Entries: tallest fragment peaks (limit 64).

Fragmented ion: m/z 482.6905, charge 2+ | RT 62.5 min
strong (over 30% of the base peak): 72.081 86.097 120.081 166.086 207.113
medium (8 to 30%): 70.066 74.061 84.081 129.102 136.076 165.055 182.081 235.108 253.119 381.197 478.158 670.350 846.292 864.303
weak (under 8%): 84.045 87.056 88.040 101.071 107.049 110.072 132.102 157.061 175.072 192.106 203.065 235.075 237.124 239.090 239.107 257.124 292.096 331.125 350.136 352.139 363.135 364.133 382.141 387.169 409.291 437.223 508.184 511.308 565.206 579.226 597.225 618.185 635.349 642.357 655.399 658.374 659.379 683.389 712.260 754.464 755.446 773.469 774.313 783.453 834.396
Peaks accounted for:
ion	m/z
y1	166.09
y2	253.12
b2	235.11
b3	382.14
b7	712.26
y3-H2O	350.14
b3-H2O	364.13
b5-H2O	508.18
b6-H2O	579.23
a2	207.11
internal DS-CO	175.07
internal DS	203.07
internal M[Oxidation]S	235.08
internal M[Oxidation]SG	292.10
internal SGAD	331.13
internal M[Oxidation]SGA	363.14
imm D	88.04
imm F	120.08
Peptide: SFM[Oxidation]SGADSF (0.99)
Error: +2.1 ppm | From protein: Kinetochore protein NDC80 homolog (NDC80, O14777) | Protein positions: 235-243 | Organism: Homo sapiens | Observed mass: 963.366 Da | Order not shown by the fragments: S1-F2, S4-D7

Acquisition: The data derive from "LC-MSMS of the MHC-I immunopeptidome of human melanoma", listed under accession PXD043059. The sample was sourced from Homo sapiens. Conditions of this sample: extract: MHC class I immunoprecipitated peptides. Keep in mind that nobody digested this sample with a protease before measuring it. Analysis was carried out on orbitrap.